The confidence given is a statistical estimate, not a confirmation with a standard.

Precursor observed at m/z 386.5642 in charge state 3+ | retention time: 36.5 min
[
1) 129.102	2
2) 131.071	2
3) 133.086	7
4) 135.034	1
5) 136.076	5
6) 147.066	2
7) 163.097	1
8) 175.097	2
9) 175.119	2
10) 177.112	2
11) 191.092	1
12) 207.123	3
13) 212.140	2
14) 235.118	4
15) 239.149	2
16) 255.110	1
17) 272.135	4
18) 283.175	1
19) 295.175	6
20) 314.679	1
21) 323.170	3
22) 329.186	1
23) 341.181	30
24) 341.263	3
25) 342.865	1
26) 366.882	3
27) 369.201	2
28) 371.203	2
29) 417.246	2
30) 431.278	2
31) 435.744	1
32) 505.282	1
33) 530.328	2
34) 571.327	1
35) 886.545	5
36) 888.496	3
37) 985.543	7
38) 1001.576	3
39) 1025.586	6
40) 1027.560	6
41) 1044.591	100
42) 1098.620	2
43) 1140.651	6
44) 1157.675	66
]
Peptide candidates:
1) RDVTRIERI (probable, 90%)
Mods: none
Elemental formula: C48H88N18O15
Explained intensity: 28%
Backbone bonds with an ion: 6 of 8
From protein: RuvB-like 2 (RUVBL2, Q9Y230)
Peak identities: b2-NH3 = 255.110; b2 = 272.135; b5^2 = 314.679; b3 = 371.203; y3 = 417.246; b7^2 = 435.744; b8-NH3^2 = 505.282; y4 = 530.328; y7 = 886.545; y8 = 1001.576; precursor = 1157.675

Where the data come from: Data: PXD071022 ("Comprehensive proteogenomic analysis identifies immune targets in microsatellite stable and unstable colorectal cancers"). The sample originates from Homo sapiens. Conditions of this sample: material: primary tumor tissue (large intestine); clinical group: colorectal adenocarcinoma; extract: HLA class I peptides (W6/32 immunoprecipitation). The peptides under study were measured in the absence of a protease digestion step. Instrument of acquisition: Orbitrap Ascend.